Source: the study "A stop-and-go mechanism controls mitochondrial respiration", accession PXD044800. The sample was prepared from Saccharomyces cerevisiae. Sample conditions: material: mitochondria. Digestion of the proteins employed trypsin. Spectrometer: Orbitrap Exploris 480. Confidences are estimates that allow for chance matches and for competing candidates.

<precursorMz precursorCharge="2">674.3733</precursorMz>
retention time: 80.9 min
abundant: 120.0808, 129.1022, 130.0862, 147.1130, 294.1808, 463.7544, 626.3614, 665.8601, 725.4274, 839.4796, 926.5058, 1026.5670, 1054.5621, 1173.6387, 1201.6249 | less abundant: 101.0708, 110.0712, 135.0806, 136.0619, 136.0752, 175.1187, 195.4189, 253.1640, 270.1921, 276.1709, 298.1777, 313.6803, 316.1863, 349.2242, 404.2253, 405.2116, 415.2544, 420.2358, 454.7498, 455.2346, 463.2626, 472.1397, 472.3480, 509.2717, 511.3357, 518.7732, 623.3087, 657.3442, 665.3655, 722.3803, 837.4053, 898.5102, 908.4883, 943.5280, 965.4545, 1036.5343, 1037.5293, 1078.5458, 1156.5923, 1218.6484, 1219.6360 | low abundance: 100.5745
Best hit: IRLQDVNSQFK
Certainty: firm, 99%
Competing matches: none
Modifications: none
Chemical formula: C59H98N18O18
Theoretical neutral mass: 1346.7306 Da
Error: +1.0 ppm
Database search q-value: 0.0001
Residues the ladder does not order: I1-R2
Identified fragments:
1054.5621 → b9
626.3614 → b5
120.0808 → imm. F
294.1808 → y2
147.1130 → y1
839.4796 → b7
129.1022 → y1-H2O
926.5058 → b8
1026.5670 → a9
1173.6387 → a10
665.8601 → prec-NH3^2
1201.6249 → b10
725.4274 → b6
130.0862 → y1-NH3
463.7544 → b8^2
665.3655 → prec-H2O^2
722.3803 → y6
420.2358 → b7^2
101.0708 → imm. Q
908.4883 → b8-H2O
898.5102 → a8
1078.5458 → y9
253.1640 → b2-NH3
454.7498 → b8-H2O^2
837.4053 → y7
511.3357 → b4
270.1921 → b2
509.2717 → y4
405.2116 → y3-NH3
623.3087 → y5
404.2253 → y3-H2O
1037.5293 → b9-NH3
1036.5343 → b9-H2O
965.4545 → y8
313.6803 → b5^2
276.1709 → y2-H2O
518.7732 → b9-H2O^2
455.2346 → b8-NH3^2